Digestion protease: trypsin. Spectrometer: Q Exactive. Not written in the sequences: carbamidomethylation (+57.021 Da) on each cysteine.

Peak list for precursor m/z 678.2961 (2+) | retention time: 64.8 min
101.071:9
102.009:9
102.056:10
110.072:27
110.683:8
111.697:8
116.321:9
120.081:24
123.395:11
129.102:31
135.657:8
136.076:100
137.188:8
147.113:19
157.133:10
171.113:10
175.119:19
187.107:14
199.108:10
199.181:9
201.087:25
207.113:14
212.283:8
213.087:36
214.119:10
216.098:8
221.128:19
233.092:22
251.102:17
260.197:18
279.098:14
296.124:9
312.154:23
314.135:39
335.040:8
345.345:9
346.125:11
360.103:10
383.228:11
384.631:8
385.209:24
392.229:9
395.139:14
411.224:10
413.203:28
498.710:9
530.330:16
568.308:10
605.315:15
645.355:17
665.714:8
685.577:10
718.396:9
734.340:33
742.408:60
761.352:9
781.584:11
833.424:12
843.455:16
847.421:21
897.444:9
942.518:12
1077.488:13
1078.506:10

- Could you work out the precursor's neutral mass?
  Neutral mass = 2 × (m/z − 1.00728) = 1354.578 Da.

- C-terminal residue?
  Residue: lysine (K).

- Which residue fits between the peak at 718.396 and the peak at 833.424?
  gap=115.028; residue=aspartate (D); residue mass=115.027

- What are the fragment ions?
  immonium E 102.056 | y1-H2O 129.102 | immonium Y 136.076 | y1 147.113 | a2 251.102 | y2 260.197 | b2 279.098 | int TED 346.125 | int DDE 360.103 | y5 605.315 | y6 718.396 | y7 833.424 | y9 1077.488

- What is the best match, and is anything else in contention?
  * YDDEDITEDIK | 0.99